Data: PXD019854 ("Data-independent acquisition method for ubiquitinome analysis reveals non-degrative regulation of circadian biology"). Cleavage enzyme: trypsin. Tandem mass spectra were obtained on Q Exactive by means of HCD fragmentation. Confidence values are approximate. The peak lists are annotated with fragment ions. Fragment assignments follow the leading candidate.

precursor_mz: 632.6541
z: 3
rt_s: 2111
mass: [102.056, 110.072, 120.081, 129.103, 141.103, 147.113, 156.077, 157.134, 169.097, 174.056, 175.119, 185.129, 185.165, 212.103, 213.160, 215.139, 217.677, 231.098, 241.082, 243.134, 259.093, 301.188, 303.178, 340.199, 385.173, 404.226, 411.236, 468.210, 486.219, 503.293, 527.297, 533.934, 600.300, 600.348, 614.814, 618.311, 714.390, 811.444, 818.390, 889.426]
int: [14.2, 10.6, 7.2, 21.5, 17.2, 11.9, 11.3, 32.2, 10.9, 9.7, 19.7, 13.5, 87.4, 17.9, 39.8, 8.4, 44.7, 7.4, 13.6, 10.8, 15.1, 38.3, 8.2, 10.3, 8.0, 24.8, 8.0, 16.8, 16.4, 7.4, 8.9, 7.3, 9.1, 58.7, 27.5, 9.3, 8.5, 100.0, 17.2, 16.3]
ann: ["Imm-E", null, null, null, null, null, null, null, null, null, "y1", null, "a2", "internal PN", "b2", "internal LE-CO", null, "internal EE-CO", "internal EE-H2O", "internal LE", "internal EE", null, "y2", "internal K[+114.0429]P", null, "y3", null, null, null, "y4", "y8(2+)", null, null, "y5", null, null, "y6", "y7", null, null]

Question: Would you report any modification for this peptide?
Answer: Yes - a diglycine remnant of ubiquitin on K8.

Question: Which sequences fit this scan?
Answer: {"VLEEEENK[+114.0429]PNPVTQR": 0.99}

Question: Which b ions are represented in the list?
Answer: b2.

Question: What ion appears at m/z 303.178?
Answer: Peak m/z 303.178 -> y2: the last 2 residues (QR), charge 1+.